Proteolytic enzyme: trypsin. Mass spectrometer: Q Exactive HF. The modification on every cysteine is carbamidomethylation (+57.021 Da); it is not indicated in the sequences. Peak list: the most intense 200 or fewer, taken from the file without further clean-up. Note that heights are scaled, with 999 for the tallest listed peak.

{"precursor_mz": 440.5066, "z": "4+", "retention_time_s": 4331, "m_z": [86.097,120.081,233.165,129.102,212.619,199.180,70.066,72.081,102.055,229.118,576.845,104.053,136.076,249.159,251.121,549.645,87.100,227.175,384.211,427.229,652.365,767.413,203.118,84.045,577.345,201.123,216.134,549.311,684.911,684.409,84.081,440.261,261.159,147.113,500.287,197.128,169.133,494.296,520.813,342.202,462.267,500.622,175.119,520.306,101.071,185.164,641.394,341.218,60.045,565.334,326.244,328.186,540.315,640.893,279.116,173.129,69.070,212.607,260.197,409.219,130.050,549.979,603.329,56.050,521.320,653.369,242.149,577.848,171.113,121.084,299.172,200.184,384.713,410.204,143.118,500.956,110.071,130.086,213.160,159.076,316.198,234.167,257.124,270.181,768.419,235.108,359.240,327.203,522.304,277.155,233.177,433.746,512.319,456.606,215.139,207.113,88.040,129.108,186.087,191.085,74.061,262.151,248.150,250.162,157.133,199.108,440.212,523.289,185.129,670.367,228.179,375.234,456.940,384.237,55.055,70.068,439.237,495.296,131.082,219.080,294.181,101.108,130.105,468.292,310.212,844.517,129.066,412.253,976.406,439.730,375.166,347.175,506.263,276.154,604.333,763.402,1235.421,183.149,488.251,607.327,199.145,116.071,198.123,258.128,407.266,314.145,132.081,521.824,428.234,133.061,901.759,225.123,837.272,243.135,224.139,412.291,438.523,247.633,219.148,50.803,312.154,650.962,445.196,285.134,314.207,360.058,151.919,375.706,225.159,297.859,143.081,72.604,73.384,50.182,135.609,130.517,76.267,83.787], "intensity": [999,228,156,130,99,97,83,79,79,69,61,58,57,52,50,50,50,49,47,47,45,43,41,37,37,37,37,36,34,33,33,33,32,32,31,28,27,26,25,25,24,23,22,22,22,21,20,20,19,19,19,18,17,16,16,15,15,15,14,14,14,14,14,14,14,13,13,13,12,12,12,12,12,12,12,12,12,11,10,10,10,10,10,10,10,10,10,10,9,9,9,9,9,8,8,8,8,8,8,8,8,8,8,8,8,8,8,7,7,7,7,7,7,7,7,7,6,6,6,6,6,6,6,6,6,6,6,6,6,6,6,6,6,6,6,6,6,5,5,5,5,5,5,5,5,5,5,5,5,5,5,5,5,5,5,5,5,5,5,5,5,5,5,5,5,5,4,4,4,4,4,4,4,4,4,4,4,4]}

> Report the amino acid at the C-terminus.
Arginine (R)

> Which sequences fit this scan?
#1 LFMSKINRPPISLSR | firm

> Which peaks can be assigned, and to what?
| m/z | ion |
|---|---|
| 60.045 | immonium S |
| 70.066 | immonium P |
| 84.081 | immonium K-NH3 |
| 86.097 | immonium L/I |
| 87.100 | immonium L/I M+1 |
| 101.108 | immonium K |
| 104.053 | immonium M |
| 120.081 | immonium F |
| 121.084 | immonium F M+1 |
| 173.129 | int IS-CO |
| 175.119 | y1 |
| 191.085 | int MS-CO |
| 198.123 | int SK-H2O |
| 201.123 | int IS |
| 216.134 | int SK |
| 219.080 | int MS |
| 233.165 | a2 |
| 234.167 | a2 M+1 |
| 251.121 | int FM-CO |
| 261.159 | b2 |
| 262.151 | y2 |
| 279.116 | int FM |
| 314.207 | int ISL |
| 347.175 | int MSK |
| 375.234 | y3 |
| 384.237 | int INR |
| 409.219 | b7-NH3²⁺ |
| 456.606 | y12³⁺ |
| 456.940 | y12³⁺ M+1 |
| 462.267 | y4 |
| 500.287 | y13³⁺ |
| 500.622 | y13³⁺ M+1 |
| 500.956 | y13³⁺ M+2 |
| 520.306 | y9²⁺ |
| 520.813 | y9²⁺ M+1 |
| 549.311 | y14³⁺ |
| 549.645 | y14³⁺ M+1 |
| 549.979 | y14³⁺ M+2 |
| 576.845 | y10²⁺ |
| 577.345 | y10²⁺ M+1 |
| 577.848 | y10²⁺ M+2 |
| 607.327 | b5 |
| 640.893 | y11²⁺ |
| 641.394 | y11²⁺ M+1 |
| 684.409 | y12²⁺ |
| 684.911 | y12²⁺ M+1 |